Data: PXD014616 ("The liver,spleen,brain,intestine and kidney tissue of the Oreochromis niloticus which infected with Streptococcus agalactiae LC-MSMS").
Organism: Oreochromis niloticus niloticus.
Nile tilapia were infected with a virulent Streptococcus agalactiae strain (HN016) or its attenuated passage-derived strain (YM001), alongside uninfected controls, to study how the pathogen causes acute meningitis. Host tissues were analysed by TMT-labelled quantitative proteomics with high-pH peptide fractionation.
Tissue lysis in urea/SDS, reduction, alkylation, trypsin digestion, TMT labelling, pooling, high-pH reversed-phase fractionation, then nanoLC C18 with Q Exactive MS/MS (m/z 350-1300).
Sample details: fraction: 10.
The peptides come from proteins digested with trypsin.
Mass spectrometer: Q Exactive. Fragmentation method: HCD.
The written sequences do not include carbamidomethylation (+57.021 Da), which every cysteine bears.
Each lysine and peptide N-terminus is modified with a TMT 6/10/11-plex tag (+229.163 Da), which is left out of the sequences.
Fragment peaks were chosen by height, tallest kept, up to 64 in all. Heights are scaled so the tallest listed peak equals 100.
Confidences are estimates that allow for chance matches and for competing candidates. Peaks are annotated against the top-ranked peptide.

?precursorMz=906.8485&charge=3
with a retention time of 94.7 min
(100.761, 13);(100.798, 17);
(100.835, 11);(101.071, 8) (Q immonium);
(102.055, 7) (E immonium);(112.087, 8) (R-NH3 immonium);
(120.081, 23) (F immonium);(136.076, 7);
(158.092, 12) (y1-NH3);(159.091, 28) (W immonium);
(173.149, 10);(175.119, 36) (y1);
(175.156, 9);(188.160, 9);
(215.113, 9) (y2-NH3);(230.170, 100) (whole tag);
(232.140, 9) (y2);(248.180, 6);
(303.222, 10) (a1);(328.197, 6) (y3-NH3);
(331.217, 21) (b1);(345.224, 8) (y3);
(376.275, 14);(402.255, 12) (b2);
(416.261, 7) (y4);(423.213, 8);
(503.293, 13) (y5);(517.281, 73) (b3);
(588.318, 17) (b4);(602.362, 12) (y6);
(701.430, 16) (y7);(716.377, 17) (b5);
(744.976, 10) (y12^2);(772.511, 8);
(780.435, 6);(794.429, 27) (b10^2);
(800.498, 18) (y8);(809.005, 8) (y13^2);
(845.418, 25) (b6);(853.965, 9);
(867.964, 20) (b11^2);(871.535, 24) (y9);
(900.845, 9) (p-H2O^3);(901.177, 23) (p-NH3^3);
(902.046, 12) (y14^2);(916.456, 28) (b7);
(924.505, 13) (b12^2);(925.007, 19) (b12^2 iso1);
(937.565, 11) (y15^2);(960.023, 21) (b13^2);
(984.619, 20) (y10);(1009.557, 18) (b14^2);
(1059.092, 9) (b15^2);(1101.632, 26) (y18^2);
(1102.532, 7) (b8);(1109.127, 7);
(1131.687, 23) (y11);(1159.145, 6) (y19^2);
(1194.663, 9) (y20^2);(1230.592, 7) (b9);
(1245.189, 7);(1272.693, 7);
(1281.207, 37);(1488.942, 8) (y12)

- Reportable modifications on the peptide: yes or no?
  Modifications to report: none.

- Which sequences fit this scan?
  TADAQEAWQKFLAVVVSALGR (99%)

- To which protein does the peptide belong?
  Hemoglobin subunit epsilon 1 (HBE1, A0A669DNM1), residues 125 to 145.

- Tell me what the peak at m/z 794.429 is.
  The m/z 794.429 peak is b10^2, meaning the first 10 residues (TADAQEAWQK), charge 2+.

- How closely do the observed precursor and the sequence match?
  Since the calculated m/z is 906.8496, the error works out to -1.2 ppm.